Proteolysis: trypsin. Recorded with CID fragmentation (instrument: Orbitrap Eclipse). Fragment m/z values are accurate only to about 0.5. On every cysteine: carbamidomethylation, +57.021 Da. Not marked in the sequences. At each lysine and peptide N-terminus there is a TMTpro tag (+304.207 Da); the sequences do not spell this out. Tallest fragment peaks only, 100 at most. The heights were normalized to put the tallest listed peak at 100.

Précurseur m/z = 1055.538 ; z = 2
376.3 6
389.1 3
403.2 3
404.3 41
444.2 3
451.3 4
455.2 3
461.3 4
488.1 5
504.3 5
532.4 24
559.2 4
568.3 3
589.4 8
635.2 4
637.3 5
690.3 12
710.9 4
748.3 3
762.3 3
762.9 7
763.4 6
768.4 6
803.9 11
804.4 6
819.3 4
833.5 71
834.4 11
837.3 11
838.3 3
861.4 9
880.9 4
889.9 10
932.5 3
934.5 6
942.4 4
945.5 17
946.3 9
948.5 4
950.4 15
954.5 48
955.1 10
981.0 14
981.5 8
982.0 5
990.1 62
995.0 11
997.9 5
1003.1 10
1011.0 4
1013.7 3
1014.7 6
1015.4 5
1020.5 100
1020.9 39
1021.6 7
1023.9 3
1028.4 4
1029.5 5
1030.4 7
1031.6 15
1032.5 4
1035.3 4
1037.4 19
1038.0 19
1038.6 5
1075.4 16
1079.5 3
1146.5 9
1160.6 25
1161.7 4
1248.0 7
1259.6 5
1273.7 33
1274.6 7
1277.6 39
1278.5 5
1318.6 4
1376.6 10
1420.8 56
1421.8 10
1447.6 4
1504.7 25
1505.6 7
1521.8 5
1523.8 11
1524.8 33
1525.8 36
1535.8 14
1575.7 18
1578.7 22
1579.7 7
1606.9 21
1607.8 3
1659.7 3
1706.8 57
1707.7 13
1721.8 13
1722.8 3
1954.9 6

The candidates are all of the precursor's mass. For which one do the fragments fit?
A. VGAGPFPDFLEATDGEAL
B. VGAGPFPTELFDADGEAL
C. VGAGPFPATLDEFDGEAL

B, sequence VGAGPFPTELFDADGEAL.

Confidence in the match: 0.99
Interpreted peaks: a1 = 376.3 | y4 = 389.1 | b1 = 404.3 | b2 = 461.3 | b3 = 532.4 | b4 = 589.4 | y7 = 690.3 | y8-H2O = 819.3 | b6 = 833.5 | b6+i = 834.4 | y8 = 837.3 | y8+i = 838.3 | y9-H2O = 932.5 | y9 = 950.4 | b8-H2O = 1013.7 | b8 = 1031.6 | b8+i = 1032.5 | y10 = 1079.5 | b9 = 1160.6 | b9+i = 1161.7 | y12-H2O = 1259.6 | b10 = 1273.7 | b10+i = 1274.6 | y12 = 1277.6 | y12+i = 1278.5 | b11 = 1420.8 | b11+i = 1421.8 | y14 = 1521.8 | b12 = 1535.8 | y15 = 1578.7 | y15+i = 1579.7 | b13 = 1606.9 | b13+i = 1607.8 | y17 = 1706.8 | y17+i = 1707.7 | b14 = 1721.8 | b14+i = 1722.8